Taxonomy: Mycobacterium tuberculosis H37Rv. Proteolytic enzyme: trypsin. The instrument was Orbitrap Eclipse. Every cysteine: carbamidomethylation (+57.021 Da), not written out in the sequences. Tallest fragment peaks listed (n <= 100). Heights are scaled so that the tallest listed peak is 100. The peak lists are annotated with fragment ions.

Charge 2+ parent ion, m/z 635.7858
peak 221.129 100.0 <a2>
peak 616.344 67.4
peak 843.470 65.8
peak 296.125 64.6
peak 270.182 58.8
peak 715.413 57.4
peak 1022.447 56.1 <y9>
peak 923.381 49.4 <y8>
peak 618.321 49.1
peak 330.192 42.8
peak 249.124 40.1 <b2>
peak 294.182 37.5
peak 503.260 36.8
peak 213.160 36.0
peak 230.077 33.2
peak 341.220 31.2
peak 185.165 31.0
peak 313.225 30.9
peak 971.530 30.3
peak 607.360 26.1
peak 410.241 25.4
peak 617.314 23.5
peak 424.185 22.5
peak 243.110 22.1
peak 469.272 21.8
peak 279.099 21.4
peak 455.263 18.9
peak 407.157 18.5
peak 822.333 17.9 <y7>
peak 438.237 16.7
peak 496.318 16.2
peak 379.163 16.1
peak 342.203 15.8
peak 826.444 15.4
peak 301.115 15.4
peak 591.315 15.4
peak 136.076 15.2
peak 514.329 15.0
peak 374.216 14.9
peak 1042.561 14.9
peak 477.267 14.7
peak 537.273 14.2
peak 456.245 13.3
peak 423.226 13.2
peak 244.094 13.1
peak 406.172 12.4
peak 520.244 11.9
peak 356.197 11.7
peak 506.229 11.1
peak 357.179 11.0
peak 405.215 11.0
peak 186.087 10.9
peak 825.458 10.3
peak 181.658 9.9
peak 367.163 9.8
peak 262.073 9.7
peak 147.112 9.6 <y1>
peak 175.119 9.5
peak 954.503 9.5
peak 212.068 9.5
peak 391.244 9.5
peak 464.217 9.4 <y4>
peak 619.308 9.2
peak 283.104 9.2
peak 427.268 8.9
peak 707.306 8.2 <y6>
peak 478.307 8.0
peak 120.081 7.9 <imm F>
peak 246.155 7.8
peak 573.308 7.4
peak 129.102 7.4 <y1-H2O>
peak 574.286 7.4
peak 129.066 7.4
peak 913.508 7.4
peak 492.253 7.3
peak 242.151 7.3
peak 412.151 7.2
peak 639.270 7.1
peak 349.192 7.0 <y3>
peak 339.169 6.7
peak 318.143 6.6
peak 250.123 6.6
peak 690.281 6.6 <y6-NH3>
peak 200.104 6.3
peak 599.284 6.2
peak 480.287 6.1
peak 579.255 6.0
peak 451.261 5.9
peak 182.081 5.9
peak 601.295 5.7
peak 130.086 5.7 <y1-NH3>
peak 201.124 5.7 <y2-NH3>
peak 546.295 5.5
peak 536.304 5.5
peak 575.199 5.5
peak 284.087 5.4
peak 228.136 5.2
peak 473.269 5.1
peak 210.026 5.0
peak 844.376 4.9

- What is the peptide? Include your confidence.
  {"TFVTDQDDMAK": "99%"}

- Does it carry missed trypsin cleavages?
  No missed sites.

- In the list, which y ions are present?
  y1, y3, y4, y6, y7, y8 and y9.

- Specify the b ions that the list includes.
  b2.

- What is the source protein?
  CRISPR system Cms protein Csm5 (csm5, P9WJF5), residues 316 to 326.